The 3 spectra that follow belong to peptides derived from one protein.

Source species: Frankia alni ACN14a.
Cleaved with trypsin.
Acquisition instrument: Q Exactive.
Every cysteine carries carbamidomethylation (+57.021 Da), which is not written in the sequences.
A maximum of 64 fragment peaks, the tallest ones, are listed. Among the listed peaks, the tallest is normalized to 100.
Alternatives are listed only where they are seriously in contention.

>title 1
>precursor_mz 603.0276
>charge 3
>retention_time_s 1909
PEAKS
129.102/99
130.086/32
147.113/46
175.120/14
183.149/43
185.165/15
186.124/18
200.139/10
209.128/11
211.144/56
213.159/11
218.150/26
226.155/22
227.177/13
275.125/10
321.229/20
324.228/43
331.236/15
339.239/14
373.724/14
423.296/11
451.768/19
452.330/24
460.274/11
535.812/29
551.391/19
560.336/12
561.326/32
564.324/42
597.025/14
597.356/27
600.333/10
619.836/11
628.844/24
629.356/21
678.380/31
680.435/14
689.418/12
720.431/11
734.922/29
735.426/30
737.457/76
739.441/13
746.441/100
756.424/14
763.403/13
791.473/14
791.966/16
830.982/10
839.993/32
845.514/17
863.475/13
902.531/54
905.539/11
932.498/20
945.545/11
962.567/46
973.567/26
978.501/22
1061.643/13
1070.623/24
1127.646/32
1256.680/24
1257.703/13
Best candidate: KPLLVEGPAGVGKTELAK - firm, 99%
Annotation: 746.441 y7 | 129.102 y1-H2O | 737.457 b7 | 211.144 internal PL | 902.531 y9 | 147.113 y1 | 962.567 b10 | 324.228 internal PLL | 183.149 internal PL-CO | 564.324 y12++ | 561.326 y5 | 130.086 y1-NH3 | 1127.646 y12 | 839.993 y17++ | 678.380 y14++ | 735.426 y15++ M+1 | 535.812 y11++ | 734.922 y15++ | 597.356 precursor-NH3+++ | 973.567 y10 | 218.150 y2 | 1070.623 y11 | 1256.680 y13 | 628.844 y13++ | 226.155 b2 | 321.229 b3-H2O | 451.768 y9++ | 551.391 b5 | 186.124 internal GK | 845.514 y8 | 331.236 y3 | 185.165 internal LV-CO | 680.435 b6 | 791.473 y16++ | 597.025 precursor-H2O+++ | 373.724 y7++ | 339.239 b3 | 1061.643 b11 | 227.177 internal LL | 689.418 y6 | 619.836 y13-H2O++ | 423.296 internal PLLV | 213.159 internal LV | 720.431 b7-NH3 | 460.274 y4 | 209.128 b2-NH3 | 905.539 b9 | 945.545 b10-NH3 | 200.139 y2-H2O | 830.982 b17++

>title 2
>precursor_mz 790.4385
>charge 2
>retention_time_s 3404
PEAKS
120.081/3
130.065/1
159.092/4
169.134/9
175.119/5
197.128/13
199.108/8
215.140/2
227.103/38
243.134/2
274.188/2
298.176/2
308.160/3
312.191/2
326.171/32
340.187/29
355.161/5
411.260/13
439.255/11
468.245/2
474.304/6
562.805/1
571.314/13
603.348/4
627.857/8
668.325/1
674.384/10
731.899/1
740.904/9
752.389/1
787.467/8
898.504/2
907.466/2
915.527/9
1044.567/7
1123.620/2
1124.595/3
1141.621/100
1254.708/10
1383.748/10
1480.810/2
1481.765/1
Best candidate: VPELPEQLAESLVR - firm, 99%
Annotation: 1141.621 y10 | 227.103 internal PE | 326.171 b3 | 340.187 internal PEL | 571.314 y10++ | 411.260 a4 | 197.128 b2 | 439.255 b4 | 1383.748 y12 | 1254.708 y11 | 674.384 y6 | 740.904 y13++ | 915.527 y8 | 169.134 a2 | 627.857 y11++ | 787.467 y7 | 199.108 internal PE-CO | 1044.567 y9 | 474.304 y4 | 175.119 y1 | 355.161 internal PEQ | 603.348 y5 | 1124.595 y10-NH3 | 308.160 b3-H2O | 468.245 internal LPEQ | 243.134 internal EL | 298.176 a3 | 1480.810 y13 | 1123.620 y10-H2O | 215.140 internal EL-CO | 898.504 y8-NH3 | 274.188 y2 | 562.805 y10-NH3++ | 731.899 y13-H2O++ | 668.325 internal PEQLAE

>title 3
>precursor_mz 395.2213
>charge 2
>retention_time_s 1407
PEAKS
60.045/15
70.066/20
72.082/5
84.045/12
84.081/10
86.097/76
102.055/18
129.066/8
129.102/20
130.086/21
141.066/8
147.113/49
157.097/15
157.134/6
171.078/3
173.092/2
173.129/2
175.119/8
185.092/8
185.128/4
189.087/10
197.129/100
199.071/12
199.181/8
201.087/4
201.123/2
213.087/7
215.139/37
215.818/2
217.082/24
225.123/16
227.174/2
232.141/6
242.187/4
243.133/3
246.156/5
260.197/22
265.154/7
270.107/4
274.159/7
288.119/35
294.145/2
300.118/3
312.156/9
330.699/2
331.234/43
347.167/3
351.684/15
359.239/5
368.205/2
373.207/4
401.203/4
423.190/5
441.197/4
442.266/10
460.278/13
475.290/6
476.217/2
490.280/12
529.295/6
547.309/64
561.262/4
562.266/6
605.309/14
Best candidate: ELSEALK - firm, 99%
Annotation: 86.097 imm L/I | 547.309 y5 | 147.113 y1 | 331.234 y3 | 215.139 a2 | 288.119 internal SEA | 217.082 internal SE | 260.197 y2 | 130.086 y1-NH3 | 129.102 y1-H2O | 102.055 a1 | 225.123 b2-H2O | 60.045 imm S | 460.278 y4 | 84.045 imm E-H2O | 199.071 internal SE-H2O | 189.087 internal SE-CO | 442.266 y4-H2O | 84.081 imm K-NH3 | 312.156 b3-H2O | 265.154 y5-H2O++ | 274.159 y5++ | 157.134 internal AL-CO | 529.295 y5-H2O | 441.197 b4-H2O | 401.203 internal LSEA | 201.087 internal EA | 242.187 y2-H2O | 270.107 internal SEA-H2O | 185.128 internal AL | 243.133 b2 | 201.123 internal LS | 173.129 internal LS-CO | 173.092 internal EA-CO | 330.699 y6++

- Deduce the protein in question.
  AAA+ ATPase domain-containing protein (FRAAL1932, Q0RPF1).

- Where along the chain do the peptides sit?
  KPLLVEGPAGVGKTELAK (49-66), ELSEALK (195-201), VPELPEQLAESLVR (225-238).

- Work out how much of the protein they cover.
  13% coverage, from 39 of 303 residues.